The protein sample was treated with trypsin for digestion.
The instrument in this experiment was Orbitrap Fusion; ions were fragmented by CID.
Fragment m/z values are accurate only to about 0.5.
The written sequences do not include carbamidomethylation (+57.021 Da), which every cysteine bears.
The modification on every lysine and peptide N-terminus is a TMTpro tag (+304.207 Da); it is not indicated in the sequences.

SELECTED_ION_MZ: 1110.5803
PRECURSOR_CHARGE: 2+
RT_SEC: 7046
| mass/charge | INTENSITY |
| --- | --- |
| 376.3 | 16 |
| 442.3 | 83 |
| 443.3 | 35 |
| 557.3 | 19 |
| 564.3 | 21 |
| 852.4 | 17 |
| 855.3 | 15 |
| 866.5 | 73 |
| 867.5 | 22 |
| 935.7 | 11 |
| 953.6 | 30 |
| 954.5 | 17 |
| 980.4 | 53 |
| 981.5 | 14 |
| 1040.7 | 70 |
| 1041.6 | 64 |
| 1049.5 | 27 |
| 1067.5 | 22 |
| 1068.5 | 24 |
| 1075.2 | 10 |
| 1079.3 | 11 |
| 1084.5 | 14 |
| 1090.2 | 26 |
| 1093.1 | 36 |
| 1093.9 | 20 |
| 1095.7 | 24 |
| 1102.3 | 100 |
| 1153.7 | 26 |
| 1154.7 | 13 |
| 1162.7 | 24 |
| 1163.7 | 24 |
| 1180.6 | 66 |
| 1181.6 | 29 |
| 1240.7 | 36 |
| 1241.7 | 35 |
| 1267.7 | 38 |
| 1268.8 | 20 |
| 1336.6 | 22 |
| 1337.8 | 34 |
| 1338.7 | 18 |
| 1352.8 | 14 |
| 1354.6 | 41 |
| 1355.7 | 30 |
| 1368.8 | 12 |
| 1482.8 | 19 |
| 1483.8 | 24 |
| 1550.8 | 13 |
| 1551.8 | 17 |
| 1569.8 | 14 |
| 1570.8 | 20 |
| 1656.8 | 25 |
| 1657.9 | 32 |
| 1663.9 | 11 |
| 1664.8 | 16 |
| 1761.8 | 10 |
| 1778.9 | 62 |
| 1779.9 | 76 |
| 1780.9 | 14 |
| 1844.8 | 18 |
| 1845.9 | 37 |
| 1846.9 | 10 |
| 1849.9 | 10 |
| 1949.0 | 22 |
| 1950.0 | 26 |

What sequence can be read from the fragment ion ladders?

For precursor m/z 1110.5803 and charge 2+: neutral mass 2219.146 Da.

Start at 19.018 (water plus a proton) and follow the y series from the C-terminus:
y? 442.3: +423.3 = an unassigned stretch
y? 557.3: +115.0 = D
y? 866.5: +309.2 = an unassigned stretch
y? 953.6: +87.1 = S
y? 1040.7: +87.1 = S
y? 1153.7: +113.0 = L/I
y? 1240.7: +87.0 = S
y? 1368.8: +128.1 = Q
y? 1482.8: +114.0 = N
y? 1569.8: +87.0 = S
y? 1656.8: +87.0 = S
y? 1844.8: +188.0 = a gap that may be G + M, or S + T (this step gives no order)
From the last y ion up to MH+: 375.4 = A with the terminal +304.21

b series (read from the N-terminus; start 1.007, a proton):
b1 376.3: +375.3 = A with the terminal +304.21
b3 564.3: +188.0 = a gap that may be G + M, or S + T (this step gives no order)
b? 852.4: +288.1 = a gap that may be C(+57.02) + Q (this step gives no order)
b? 980.4: +128.0 = Q
b? 1067.5: +87.1 = S
b? 1180.6: +113.1 = L/I
b? 1267.7: +87.1 = S
b? 1354.6: +86.9 = S
b? 1550.8: +196.2 = a gap that may be P + V (this step gives no order)
b? 1663.9: +113.1 = L/I
b? 1778.9: +115.0 = D
b? 1849.9: +71.0 = A
b? 1949.0: +99.1 = V
How far from the last b ion to MH+ minus water? 253.1 = a gap that may be P + R (this step gives no order)

From these steps alone: A[gap 188.0]SSNQSLSS[gap 196.2]LDAV[gap 253.1]. Mass does not tell L from I, so L stands for either.

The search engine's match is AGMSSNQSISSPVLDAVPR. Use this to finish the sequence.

GM weighs 188.062, for the gap of 188.0.
PV weighs 196.121, for the gap of 196.2.
PR weighs 253.154, for the gap of 253.1.
The peptide's calculated mass is 2219.154 Da.

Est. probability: 99%
Peak identities:
442.3,y4
557.3,y5
866.5,y8
953.6,y9
1040.7,y10
1153.7,y11
1240.7,y12
1368.8,y13
1482.8,y14
1569.8,y15
1656.8,y16
1844.8,y18
376.3,b1
564.3,b3
852.4,b6
980.4,b7
1067.5,b8
1180.6,b9
1267.7,b10
1354.6,b11
1550.8,b13
1663.9,b14
1778.9,b15
1849.9,b16
1949.0,b17
1551.8,y15-H2O
1049.5,b8-H2O
1162.7,b9-H2O
1163.7,b9-NH3
1336.6,b11-H2O
1761.8,b15-NH3
867.5,y8 isotope
954.5,y9 isotope
981.5,b7 isotope
1154.7,y11 isotope
1181.6,b9 isotope
1241.7,y12 isotope
1268.8,b10 isotope
1355.7,b11 isotope
1657.9,y16 isotope
1779.9,b15 isotope
1950.0,b17 isotope